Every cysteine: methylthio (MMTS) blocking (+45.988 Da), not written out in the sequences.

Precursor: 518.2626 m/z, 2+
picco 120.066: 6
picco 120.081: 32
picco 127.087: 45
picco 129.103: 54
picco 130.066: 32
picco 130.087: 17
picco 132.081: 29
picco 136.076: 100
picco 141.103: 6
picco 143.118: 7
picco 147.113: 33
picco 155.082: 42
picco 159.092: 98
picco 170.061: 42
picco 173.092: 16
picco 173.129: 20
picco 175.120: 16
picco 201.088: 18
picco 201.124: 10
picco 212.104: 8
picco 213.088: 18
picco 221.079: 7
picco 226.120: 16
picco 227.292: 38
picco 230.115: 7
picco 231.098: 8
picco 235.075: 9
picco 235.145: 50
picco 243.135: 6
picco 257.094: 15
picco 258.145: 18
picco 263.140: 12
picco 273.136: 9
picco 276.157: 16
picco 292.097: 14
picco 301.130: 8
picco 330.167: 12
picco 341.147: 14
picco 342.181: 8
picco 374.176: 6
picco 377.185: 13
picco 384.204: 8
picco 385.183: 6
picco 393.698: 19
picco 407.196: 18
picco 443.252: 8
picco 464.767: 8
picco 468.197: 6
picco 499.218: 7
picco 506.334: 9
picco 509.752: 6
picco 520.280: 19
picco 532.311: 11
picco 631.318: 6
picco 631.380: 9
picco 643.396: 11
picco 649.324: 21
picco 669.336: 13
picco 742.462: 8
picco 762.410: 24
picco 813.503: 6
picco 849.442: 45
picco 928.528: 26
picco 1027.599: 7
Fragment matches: y1-H2O 129.103 | y1-NH3 130.087 | y1 147.113 | immonium W 159.092 | y2-H2O 258.145 | y2 276.157 | SLE internal 330.167 | ELM internal 374.176 | y3 407.196 | SLEL internal 443.252 | parent-NH3++ 509.752 | y4 520.280 | y5-H2O 631.318 | y5 649.324 | y6 762.410 | y7 849.442
Potential peptides:
1) WSLELMEK (99%)
PTMs: none
Elemental formula: C47H74N10O14S
Share of listed intensity explained: 32%
Cleavages seen: 7 of 7
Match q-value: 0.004
Observed mass: 1034.511 Da
Residues whose order the peaks leave open: none

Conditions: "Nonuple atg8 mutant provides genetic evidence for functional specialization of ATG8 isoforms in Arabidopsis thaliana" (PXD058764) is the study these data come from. The sample analysed here came from Arabidopsis thaliana. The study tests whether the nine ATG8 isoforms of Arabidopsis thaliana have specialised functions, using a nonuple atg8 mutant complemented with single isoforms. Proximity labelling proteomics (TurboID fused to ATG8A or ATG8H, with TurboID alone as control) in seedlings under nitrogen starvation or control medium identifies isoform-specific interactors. Conditions of this sample: strain: Col-0; material: seedlings, 7-day-old; extract: streptavidin pull-down of biotinylated proteins, on-bead trypsin digest. enzyme=trypsin. Acquired on Orbitrap Exploris 480 with HCD.